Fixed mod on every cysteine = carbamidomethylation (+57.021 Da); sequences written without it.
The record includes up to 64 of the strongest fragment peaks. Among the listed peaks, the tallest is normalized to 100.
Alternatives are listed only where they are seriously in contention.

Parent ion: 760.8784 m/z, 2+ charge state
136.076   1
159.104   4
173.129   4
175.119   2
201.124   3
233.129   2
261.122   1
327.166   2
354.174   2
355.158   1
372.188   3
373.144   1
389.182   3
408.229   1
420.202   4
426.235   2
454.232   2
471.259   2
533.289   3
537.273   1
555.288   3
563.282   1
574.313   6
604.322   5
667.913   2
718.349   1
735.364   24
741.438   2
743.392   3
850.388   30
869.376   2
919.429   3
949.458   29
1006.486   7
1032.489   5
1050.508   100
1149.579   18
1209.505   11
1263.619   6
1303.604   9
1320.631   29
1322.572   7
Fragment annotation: a2 at 173.13, y1 at 175.12, b2 at 201.12, b4-H2O at 354.17, b4-NH3 at 355.16, b4 at 372.19, y4 at 420.20, b5-NH3 at 454.23, b5 at 471.26, y5 at 533.29, y6 at 604.32, y7 at 735.36, y8 at 850.39, y9 at 949.46, y10-H2O at 1032.49, y10 at 1050.51, y11 at 1149.58, y12 at 1263.62, y13-NH3 at 1303.60, y13 at 1320.63
Best match: SLGNVTVDMAIGGMR
P(correct): 99%
Mods: none; Elemental formula: C62H109N19O21S2; Theoretical neutral mass: 1519.7487 Da; Error: -4.2 ppm; Backbone bonds with an ion: 11 of 14; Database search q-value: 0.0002; Protein match: Citrate synthase (PPAR00522_LOCUS15355, A0A6U0X887); Position in protein: 61-75; Measured neutral mass: 1519.742 Da

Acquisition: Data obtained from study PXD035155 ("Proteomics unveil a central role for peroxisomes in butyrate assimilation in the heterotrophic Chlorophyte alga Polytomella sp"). Sample source (organism): Polytomella sp. SAG 198.80. Digestion of the proteins employed trypsin. The data come from Q Exactive HF.